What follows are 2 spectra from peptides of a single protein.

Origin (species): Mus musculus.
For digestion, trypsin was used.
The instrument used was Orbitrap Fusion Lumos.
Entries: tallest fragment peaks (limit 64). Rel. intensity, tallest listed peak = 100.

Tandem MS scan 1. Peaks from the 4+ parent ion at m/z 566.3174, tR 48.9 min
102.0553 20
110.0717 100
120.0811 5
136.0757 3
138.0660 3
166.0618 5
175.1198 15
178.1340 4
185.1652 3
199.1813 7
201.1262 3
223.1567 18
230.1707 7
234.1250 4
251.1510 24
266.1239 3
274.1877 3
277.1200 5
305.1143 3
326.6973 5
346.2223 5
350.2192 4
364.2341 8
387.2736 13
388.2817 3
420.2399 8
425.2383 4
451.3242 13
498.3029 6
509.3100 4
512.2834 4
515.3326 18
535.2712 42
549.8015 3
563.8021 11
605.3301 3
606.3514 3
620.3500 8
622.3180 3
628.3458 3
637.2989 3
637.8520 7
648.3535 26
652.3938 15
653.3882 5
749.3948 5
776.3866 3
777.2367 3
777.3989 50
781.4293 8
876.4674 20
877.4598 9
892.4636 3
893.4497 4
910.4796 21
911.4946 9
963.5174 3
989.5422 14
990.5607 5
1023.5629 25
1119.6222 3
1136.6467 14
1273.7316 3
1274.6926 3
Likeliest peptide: [TMTpro]-DDLEVIHLIEEHQLVR 99%
Ion assignments: 102.0553 [imm. E]; 110.0717 [imm. H]; 175.1198 [y_1]; 223.1567 [internal IH-28]; 251.1510 [internal IH]; 266.1239 [internal HQ]; 274.1877 [y_2]; 326.6973 [y_5^2]; 350.2192 [internal VIH]; 364.2341 [internal IHL]; 387.2736 [y_3]; 420.2399 [b_1]; 425.2383 [y_10^3]; 498.3029 [y_4-17]; 512.2834 [y_8^2]; 515.3326 [y_4]; 535.2712 [b_2]; 563.8021 [b_7^2]; 620.3500 [b_8^2]; 628.3458 [y_10-18^2]; 648.3535 [b_3]; 652.3938 [y_5]; 777.3989 [b_4]; 781.4293 [y_6]; 876.4674 [b_5]; 892.4636 [y_7-18]; 893.4497 [y_7-17]; 910.4796 [y_7]; 989.5422 [b_6]; 1023.5629 [y_8]; 1119.6222 [y_9-17]; 1136.6467 [y_9]

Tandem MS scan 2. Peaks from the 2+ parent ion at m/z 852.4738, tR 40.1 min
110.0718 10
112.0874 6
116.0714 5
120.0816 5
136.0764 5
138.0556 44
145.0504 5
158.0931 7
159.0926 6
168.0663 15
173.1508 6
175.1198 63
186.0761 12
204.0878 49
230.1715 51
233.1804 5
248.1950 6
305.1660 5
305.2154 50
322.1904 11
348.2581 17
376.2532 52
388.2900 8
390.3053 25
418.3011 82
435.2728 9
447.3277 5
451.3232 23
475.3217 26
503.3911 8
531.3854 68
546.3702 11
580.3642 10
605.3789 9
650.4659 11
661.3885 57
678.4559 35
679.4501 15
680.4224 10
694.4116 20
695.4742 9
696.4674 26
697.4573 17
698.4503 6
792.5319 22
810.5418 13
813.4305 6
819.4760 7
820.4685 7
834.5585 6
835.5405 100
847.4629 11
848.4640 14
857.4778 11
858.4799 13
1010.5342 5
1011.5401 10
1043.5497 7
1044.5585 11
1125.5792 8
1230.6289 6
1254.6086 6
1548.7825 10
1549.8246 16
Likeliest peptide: [TMTpro]-AVADWYNEK[TMTpro] 99%
Ion assignments: 136.0764 [imm. Y]; 159.0926 [imm. W]; 305.2154 [intact tag]; 348.2581 [a_1]; 376.2532 [b_1]; 447.3277 [a_2]; 451.3232 [y_1]; 475.3217 [b_2]; 580.3642 [y_2]; 661.3885 [b_4]; 694.4116 [y_3]; 819.4760 [a_5]; 847.4629 [b_5]; 857.4778 [y_4]; 1010.5342 [b_6]; 1043.5497 [y_5]

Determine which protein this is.
RNA-binding protein Ro60 (RO60, O08848).

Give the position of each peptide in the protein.
AVADWYNEK (151-159), DDLEVIHLIEEHQLVR (240-255).

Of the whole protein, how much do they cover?
The covered part amounts to 25 of 538 residues (5%).